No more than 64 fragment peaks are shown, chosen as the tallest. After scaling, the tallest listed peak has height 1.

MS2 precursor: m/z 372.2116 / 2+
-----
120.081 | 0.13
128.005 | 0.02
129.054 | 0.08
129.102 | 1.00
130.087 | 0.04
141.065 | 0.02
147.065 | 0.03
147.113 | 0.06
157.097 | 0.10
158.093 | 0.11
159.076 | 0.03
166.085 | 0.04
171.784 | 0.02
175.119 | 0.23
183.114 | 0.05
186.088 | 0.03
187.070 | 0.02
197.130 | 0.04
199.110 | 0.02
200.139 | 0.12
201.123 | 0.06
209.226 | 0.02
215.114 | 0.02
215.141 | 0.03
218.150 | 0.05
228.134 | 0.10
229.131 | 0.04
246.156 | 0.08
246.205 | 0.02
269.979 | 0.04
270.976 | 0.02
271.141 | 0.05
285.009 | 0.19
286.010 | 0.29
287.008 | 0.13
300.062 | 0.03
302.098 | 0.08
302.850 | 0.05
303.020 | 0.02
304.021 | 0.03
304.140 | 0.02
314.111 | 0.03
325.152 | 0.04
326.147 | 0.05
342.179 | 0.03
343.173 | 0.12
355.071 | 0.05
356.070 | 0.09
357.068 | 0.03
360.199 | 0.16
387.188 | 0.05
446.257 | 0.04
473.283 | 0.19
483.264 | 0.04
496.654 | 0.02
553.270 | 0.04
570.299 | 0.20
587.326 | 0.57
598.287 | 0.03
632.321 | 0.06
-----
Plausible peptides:
- GVNLNAR - 0.50
- GVNINAR - 0.50
Fragment matches, assuming the first:
129.102 a2
587.326 y5
175.119 y1
570.299 y5-NH3
473.283 y4
360.199 y3
200.139 int(NL-CO)
343.173 y3-NH3
158.093 y1-NH3
157.097 b2
228.134 int(NL)
246.156 y2
271.141 b3
229.131 y2-NH3
186.088 int(NA)
342.179 int(NLN)

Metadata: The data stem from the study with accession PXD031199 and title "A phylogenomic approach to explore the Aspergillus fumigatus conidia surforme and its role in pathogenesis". Trypsin shaving of 1e9 conidia for 5 min at 37 C, filtered, acidified, dried; nanoLC (C18, 90 min gradient) on Q Exactive HF, Top15 DDA, positive mode. The sample: material: conidial surface peptides (trypsin shaving); medium: potato dextrose agar. Protein digestion was performed with trypsin. The mass spectrometer used for acquisition was Q Exactive HF.